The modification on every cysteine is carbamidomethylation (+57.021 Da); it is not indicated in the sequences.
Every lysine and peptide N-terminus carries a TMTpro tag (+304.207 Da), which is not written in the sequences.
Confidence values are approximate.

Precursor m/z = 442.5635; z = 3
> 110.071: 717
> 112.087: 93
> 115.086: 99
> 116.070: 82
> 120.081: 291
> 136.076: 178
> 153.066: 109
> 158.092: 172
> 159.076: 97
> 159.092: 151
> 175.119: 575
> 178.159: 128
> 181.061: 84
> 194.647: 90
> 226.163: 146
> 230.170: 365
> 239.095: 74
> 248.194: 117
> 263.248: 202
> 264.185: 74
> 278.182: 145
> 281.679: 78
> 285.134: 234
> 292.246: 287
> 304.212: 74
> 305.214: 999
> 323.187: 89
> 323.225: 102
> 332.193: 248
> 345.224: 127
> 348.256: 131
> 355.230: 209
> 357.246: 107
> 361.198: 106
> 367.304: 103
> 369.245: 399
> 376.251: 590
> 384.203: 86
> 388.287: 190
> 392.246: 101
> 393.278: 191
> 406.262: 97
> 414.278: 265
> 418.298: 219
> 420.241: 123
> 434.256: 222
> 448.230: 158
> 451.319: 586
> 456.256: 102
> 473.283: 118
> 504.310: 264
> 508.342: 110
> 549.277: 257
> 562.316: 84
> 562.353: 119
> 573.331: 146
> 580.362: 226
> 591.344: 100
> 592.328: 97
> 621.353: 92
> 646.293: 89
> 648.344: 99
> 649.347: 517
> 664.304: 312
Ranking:
#1 AQSADTSWR - near certain, 99%
Mods: only the fixed ones; Monoisotopic mass: 1324.6696 Da; Cleavages seen: 8 of 8; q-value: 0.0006; Protein match: Nestin (NES, P48681); Protein positions: 45-53; Order not shown by the fragments: none
Interpreted peaks:
112.087,immonium R-NH3
158.092,y1-NH3
159.092,immonium W
175.119,y1
305.214,cleaved tag
348.256,a1
361.198,y2
376.251,b1
448.230,y3
504.310,b2
549.277,y4
573.331,b3-H2O
591.344,b3
646.293,y5-H2O
664.304,y5

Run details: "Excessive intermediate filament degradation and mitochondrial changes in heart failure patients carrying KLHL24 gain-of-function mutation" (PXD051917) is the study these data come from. Sample source (organism): Homo sapiens. Proteolysis: trypsin. Spectra were acquired by HCD fragmentation; the instrument was Orbitrap Exploris 480.